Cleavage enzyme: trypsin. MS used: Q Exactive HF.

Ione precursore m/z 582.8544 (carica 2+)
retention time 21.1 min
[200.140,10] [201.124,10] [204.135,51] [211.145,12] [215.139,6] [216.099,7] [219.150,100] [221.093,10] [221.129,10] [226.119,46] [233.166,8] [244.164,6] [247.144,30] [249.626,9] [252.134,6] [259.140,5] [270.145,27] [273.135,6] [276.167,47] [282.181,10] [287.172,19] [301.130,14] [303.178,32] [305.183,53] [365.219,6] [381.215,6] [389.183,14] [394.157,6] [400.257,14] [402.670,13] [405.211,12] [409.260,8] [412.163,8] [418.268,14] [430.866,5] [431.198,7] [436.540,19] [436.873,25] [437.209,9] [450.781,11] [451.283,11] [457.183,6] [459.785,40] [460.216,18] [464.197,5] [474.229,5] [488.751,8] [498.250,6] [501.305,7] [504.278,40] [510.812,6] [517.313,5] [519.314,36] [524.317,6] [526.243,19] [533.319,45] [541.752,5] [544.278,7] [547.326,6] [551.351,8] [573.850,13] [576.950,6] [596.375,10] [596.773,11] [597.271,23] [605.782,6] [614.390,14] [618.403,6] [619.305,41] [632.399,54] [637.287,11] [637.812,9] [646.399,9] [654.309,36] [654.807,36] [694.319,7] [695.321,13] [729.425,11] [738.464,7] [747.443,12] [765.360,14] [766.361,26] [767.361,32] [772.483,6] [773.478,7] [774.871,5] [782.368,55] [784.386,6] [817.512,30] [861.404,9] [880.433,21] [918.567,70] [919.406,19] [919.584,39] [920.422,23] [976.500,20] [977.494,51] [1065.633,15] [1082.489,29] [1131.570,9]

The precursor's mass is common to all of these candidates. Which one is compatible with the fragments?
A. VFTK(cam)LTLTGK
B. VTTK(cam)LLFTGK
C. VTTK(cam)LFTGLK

It's A: VFTK(cam)LTLTGK. Matched b and y ions by option: 14 for A, 5 for B and 5 for C.

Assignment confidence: 90%
Fragment assignments: 204.135 = y2, 219.150 = a2, 247.144 = b2, 287.172 = y3-H2O, 305.183 = y3, 365.219 = b6-H2O++, 400.257 = y4-H2O, 409.260 = y7++, 418.268 = y4, 450.781 = y8-H2O++, 451.283 = y8-H2O++ isotope, 459.785 = y8++, 501.305 = y5-H2O, 519.314 = y5, 524.317 = y9-H2O++, 533.319 = y9++, 547.326 = internal FTK(cam)L, 573.850 = parent-H2O++, 614.390 = y6-H2O, 618.403 = a5, 632.399 = y6, 646.399 = b5, 729.425 = b6-H2O, 747.443 = b6, 817.512 = y7, 918.567 = y8, 1065.633 = y9